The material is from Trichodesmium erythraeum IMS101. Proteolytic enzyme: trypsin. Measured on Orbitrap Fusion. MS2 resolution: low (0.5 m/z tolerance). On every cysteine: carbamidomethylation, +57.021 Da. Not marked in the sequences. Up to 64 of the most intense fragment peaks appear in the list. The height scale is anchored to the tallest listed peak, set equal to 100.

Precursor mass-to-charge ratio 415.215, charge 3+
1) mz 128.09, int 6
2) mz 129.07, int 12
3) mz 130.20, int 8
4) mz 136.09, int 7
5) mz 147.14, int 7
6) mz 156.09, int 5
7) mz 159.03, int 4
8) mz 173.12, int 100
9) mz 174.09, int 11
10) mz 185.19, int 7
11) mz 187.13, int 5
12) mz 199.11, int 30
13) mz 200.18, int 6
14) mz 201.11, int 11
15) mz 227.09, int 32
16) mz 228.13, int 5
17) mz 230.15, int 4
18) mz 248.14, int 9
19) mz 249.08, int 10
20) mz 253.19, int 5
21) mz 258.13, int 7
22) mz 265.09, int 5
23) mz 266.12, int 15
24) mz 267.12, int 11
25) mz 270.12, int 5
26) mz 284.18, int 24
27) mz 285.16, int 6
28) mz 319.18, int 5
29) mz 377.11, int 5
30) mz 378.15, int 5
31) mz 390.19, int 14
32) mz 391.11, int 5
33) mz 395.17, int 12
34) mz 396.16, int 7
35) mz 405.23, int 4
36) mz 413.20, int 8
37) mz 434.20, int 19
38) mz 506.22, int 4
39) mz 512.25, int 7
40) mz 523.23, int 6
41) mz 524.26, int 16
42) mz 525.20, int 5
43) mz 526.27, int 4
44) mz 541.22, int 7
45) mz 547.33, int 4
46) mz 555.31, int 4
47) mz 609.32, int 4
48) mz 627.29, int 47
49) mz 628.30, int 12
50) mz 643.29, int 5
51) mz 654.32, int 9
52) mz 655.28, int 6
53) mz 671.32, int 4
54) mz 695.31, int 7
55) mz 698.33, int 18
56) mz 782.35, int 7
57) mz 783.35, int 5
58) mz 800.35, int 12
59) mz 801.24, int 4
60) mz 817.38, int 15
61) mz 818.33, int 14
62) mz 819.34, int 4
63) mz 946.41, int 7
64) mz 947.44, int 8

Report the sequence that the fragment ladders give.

Precursor at m/z 415.215 and 3+, hence neutral mass 1242.623 Da.

y series, reading in from the C-terminus, initial value water plus a proton (19.018):
y1 147.14: +128.12 = K/Q
y2 284.18: +137.04 = H
y3 413.20: +129.02 = E
y4 541.22: +128.02 = K/Q
y5 654.32: +113.10 = L/I
y6 817.38: +163.06 = Y
y7 946.41: +129.03 = E
Step from the last y ion to MH+: 297.22 = a gap that fits C(+57.02) + H (order open)

Partial sequence: (297.22 Da)EYL(K/Q)EH(K/Q). L is written for L/I.

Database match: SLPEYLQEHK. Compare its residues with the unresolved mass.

297.22: SLP, 297.169 by calculation
Whole peptide: calculated 1242.624 Da, measured 1242.623.

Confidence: 99%
Peaks accounted for:
* 129.07 = y1-H2O
* 136.09 = immonium Y
* 147.14 = y1
* 173.12 = a2
* 201.11 = b2
* 266.12 = y2-H2O
* 270.12 = a3
* 284.18 = y2
* 395.17 = y3-H2O
* 413.20 = y3
* 523.23 = y4-H2O
* 524.26 = y4-NH3
* 525.20 = y4-NH3 isotope
* 541.22 = y4
* 654.32 = y5
* 800.35 = y6-NH3
* 801.24 = y6-NH3 isotope
* 817.38 = y6
* 946.41 = y7